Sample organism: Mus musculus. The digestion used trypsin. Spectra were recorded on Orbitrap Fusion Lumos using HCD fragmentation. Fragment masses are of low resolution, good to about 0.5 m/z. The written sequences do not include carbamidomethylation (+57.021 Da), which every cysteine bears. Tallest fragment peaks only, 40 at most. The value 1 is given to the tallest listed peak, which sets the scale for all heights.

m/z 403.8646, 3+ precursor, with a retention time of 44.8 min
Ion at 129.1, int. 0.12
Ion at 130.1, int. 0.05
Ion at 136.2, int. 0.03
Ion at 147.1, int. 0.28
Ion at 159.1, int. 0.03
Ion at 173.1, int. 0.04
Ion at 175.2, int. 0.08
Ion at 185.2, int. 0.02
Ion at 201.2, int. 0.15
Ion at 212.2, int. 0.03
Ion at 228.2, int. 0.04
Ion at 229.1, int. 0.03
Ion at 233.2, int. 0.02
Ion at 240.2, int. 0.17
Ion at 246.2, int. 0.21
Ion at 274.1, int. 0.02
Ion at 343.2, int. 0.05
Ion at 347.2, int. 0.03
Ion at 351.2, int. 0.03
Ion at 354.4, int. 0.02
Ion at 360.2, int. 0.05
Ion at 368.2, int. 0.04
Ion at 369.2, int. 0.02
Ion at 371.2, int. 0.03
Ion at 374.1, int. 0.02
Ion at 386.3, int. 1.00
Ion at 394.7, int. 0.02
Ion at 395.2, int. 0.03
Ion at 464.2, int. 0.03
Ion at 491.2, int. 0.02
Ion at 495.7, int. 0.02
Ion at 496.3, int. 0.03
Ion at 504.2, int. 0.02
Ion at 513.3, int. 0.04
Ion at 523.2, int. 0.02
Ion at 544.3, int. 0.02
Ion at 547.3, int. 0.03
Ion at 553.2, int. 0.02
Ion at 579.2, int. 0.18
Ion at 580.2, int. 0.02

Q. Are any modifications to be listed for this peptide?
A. Yes, this peptide has oxidation on M3.

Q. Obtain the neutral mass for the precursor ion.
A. First m/z − 1.00728, then × 3: 1208.572 Da.

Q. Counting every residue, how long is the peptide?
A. Number of residues: 11.

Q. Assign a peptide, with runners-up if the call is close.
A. NNM[+15.9949]SPHGIPAR (confidence 99%)

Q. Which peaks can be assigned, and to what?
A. y1 (175.2) | a2 (201.2) | y2 (246.2) | y3 (343.2) | y5 (513.3)

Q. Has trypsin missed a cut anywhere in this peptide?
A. None were missed.

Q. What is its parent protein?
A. Metastasis-associated protein MTA1 (Mta1, Q8K4B0), residues 446 to 456.